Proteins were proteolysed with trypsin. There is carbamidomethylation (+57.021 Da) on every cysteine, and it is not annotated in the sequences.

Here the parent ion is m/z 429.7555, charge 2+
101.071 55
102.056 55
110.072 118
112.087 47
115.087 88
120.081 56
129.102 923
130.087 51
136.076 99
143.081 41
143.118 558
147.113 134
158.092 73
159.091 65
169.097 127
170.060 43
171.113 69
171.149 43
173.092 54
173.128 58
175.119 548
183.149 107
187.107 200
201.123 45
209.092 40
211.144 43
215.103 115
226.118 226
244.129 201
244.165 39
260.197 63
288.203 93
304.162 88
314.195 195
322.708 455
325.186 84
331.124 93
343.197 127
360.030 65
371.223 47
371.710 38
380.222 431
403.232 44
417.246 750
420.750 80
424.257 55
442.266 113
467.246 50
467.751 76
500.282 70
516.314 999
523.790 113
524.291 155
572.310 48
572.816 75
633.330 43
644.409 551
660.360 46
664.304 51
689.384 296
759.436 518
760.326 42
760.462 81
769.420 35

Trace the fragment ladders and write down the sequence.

The precursor at m/z 429.7555 with charge 2+ has a neutral mass of 857.496 Da.

y fragments, read from the C-terminus, starting with one water and one proton (19.018):
y1 175.119: +156.101 = R
y2 304.162: +129.043 = E
y3 417.246: +113.084 = L/I
y4 516.314: +99.068 = V
y5 644.409: +128.095 = K
y6 759.436: +115.027 = D
Intact peptide (MH+) less the final y ion: 99.07 = V

b-ion ladder, read starting at the N-terminus, from a single proton (1.007):
b2 215.103: +214.096 = a gap consistent with D + V
b3 343.197: +128.094 = K
b4 442.266: +99.069 = V
Last b ion to MH+ minus water: 398.23 = a gap (residues unknown)

Assigned peptide VDKVLER, theoretical mass 857.497 Da. The mass differences alone cannot distinguish L from I.

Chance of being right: 0.99
Marked peaks:
mz,ion
102.06,immonium E
112.09,immonium R-NH3
158.09,y1-NH3
175.12,y1
187.11,a2
215.10,b2
244.13,internal DK
304.16,y2
314.20,y5-NH3++
322.71,y5++
325.19,b3-H2O
343.20,b3
371.71,y6-NH3++
380.22,y6++
417.25,y3
420.75,precursor-H2O++
424.26,b4-H2O
442.27,b4
516.31,y4
644.41,y5
759.44,y6